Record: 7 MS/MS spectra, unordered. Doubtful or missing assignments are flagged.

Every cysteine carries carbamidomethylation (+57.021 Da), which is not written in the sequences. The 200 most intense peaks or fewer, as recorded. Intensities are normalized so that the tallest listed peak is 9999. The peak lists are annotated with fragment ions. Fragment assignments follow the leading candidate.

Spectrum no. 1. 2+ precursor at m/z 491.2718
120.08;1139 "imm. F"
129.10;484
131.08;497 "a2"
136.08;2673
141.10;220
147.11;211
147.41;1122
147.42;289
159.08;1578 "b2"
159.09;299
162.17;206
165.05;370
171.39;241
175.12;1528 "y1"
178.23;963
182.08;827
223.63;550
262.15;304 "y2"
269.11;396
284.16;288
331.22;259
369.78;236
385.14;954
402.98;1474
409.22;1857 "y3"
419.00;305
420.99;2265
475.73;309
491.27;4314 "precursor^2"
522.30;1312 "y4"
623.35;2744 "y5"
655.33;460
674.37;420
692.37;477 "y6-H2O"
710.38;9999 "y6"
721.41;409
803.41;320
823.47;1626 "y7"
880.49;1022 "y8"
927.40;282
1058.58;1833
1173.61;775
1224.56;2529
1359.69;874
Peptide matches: {"TGLSTIFSR": "very high"}
PTMs: none
Backbone bonds with an ion: 8 of 8
Precursor neutral mass: 980.529 Da

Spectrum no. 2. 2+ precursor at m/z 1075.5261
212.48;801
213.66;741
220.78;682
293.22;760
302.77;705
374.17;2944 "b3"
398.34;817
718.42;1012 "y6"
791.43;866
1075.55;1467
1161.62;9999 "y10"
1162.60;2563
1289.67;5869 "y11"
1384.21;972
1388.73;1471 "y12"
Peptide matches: {"MLEMADAVQPVSCPSIFVR": "high"}
PTMs: only the fixed ones
Backbone bonds with an ion: 5 of 18
Precursor neutral mass: 2149.038 Da

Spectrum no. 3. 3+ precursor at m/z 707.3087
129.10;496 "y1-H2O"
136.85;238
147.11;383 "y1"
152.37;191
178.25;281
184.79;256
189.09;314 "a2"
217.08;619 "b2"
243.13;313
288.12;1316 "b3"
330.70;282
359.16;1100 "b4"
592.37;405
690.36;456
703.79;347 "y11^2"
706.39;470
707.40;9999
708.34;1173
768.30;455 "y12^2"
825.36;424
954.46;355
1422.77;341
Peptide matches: {"TDAAILEEM[Oxidation]EEMHQEAEK": "low", "TDAAILEEMEEM[Oxidation]HQEAEK": "very low"}
Same sequence; the site is what is uncertain.
Precursor neutral mass: 2118.904 Da

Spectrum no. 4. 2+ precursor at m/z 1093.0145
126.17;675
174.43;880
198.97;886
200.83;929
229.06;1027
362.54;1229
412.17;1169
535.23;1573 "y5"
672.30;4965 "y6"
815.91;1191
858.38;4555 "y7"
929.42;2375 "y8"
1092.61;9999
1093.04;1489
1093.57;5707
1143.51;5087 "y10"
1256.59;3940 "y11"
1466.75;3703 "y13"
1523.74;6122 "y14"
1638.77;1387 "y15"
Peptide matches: {"AVQTM[Oxidation]DGPILDVAWHDDGTK": "high"}
PTMs: oxidation on M5
Backbone bonds with an ion: 9 of 19
Precursor neutral mass: 2184.014 Da

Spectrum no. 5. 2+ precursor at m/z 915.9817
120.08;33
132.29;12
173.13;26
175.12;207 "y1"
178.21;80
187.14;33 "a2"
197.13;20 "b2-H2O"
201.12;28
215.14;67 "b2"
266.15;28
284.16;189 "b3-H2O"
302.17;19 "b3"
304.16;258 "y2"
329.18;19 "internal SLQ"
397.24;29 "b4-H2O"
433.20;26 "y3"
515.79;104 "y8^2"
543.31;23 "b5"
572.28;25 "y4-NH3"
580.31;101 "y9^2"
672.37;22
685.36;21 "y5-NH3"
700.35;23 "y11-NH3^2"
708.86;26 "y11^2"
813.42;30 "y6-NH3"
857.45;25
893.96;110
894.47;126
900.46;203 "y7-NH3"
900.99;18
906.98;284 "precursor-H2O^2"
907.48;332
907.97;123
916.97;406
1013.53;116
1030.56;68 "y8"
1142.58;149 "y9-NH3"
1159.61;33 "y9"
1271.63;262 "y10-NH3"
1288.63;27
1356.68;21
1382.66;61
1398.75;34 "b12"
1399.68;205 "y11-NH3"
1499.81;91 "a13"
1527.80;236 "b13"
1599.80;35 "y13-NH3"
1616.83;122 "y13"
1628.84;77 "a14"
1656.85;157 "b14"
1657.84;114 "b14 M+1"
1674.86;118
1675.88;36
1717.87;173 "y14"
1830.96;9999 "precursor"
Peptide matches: {"ITSLQEEISQLREER": "high"}
PTMs: none
Backbone bonds with an ion: 10 of 14
Precursor neutral mass: 1829.949 Da

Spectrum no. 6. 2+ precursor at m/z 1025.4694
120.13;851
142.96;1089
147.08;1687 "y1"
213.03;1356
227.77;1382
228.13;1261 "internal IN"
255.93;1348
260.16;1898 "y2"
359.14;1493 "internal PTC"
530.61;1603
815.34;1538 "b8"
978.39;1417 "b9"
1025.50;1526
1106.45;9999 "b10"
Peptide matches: {"HSTGPDGYYQPTCVINLQ": "high"}
PTMs: only the fixed ones
Backbone bonds with an ion: 5 of 17
Precursor neutral mass: 2048.924 Da

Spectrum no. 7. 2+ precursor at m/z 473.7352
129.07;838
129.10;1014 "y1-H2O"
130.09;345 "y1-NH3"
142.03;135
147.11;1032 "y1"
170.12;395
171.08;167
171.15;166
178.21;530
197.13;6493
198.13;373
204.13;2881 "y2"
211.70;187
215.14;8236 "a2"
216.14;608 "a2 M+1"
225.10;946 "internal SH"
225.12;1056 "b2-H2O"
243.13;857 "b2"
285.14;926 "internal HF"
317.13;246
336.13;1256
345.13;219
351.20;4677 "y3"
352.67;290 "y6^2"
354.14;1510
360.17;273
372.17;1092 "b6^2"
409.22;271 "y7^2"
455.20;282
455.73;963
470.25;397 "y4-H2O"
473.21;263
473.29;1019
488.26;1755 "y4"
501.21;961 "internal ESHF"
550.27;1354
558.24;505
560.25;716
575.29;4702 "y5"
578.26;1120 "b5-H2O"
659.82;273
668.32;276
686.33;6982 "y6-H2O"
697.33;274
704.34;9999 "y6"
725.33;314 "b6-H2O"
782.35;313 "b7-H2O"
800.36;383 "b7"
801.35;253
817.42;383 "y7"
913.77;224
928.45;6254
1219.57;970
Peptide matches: {"EIESHFGK": "very high"}
PTMs: none
Backbone bonds with an ion: 7 of 7
Precursor neutral mass: 945.456 Da

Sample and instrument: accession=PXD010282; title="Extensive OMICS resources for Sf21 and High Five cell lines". Species in the dataset: Spodoptera frugiperda and Trichoplusia ni. Digestion was done with trypsin. The software merged each recognised isotope cluster into one peak at charge 1.